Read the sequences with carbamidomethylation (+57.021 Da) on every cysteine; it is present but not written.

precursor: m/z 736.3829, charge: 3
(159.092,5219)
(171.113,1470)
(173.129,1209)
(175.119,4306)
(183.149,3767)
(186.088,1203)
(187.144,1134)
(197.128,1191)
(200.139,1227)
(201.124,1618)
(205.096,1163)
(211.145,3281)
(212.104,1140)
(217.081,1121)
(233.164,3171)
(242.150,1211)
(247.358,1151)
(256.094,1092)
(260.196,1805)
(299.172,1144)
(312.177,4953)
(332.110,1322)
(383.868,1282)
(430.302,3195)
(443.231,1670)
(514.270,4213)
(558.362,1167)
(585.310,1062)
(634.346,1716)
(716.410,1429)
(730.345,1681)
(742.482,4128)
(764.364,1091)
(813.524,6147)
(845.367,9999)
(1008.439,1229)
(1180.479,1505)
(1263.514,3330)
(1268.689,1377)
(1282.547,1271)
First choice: M[Oxidation]T[Dehydrated]LVASEDYGDTLAAIQGLLK
ID confidence: more likely than not
What each peak is: 171.11 -> int VA, 186.09 -> int QG, 187.14 -> y3++, 197.13 -> int T[Dehydrated]L, 217.08 -> int SE, 242.15 -> int IQ, 260.20 -> y2, 299.17 -> int IQG, 332.11 -> int SED, 430.30 -> y4, 443.23 -> b4, 514.27 -> b5, 558.36 -> y5, 730.35 -> b7, 742.48 -> y7, 813.52 -> y8, 845.37 -> b8, 1008.44 -> b9, 1180.48 -> b11, 1263.51 -> b12-H2O

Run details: Origin (species): Homo sapiens. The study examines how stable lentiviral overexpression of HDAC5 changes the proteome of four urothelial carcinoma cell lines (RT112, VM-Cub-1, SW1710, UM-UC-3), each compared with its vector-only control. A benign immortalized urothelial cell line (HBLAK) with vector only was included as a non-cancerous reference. The sample: strain: VM-CUB-1; material: cultured cells; genotype: HDAC5 overexpression (lentiviral); health: urothelial carcinoma; medium: DMEM GlutaMAX with 10% fetal calf serum. Cleavage enzyme: trypsin. Setup: Q Exactive, HCD.